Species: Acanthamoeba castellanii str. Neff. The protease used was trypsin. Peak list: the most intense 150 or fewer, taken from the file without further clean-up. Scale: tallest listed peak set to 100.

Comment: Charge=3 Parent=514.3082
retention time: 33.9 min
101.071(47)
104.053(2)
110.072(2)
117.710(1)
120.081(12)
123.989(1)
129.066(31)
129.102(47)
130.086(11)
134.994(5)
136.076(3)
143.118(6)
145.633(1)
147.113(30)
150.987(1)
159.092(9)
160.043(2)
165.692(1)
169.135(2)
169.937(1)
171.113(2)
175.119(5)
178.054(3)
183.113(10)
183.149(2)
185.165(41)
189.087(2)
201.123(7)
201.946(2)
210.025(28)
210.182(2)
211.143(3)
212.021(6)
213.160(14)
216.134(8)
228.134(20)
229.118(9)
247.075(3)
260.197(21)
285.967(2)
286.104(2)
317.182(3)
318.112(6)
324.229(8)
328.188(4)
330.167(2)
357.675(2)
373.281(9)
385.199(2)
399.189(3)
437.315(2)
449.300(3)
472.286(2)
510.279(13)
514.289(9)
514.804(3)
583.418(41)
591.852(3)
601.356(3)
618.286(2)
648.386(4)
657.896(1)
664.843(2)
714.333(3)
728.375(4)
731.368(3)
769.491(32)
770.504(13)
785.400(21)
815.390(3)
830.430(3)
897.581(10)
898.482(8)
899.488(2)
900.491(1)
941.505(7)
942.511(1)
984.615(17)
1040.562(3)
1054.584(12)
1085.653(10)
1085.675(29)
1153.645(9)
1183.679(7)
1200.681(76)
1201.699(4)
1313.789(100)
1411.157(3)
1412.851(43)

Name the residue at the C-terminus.
That is lysine (K).

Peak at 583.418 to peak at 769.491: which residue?
Observed 186.073, residue mass 186.079, matched to tryptophan (W).

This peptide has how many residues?
Residue count: 14.

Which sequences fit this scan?
GAVLDTSKWPLLLK (prob. 99%)

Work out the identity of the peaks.
101.07 a2, 129.07 b2, 129.10 y1-H2O, 130.09 y1-NH3, 143.12 internal-AV-CO, 147.11 y1, 159.09 Imm-W, 171.11 internal-AV, 183.15 internal-PL-CO, 185.17 internal-VL-CO, 189.09 internal-TS, 201.12 internal-LD-CO, 211.14 internal-PL, 213.16 internal-VL, 216.13 internal-SK, 228.13 b3, 229.12 internal-LD, 260.20 y2, 317.18 internal-TSK, 324.23 internal-PLL, 328.19 internal-VLD, 330.17 internal-LDT, 373.28 y3, 437.32 internal-PLLL, 449.30 y7 2+, 583.42 y5, 591.85 y10-H2O 2+, 648.39 y11-H2O 2+, 769.49 y6, 984.62 y8, 1085.68 y9, 1183.68 y10-NH3, 1313.79 y11, 1412.85 y12

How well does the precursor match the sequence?
A theoretical m/z of 514.3081 puts the error at +0.2 ppm.

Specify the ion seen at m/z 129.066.
The peak at m/z 129.066 is assigned to b2, which represents the first 2 residues (GA), charge 1+.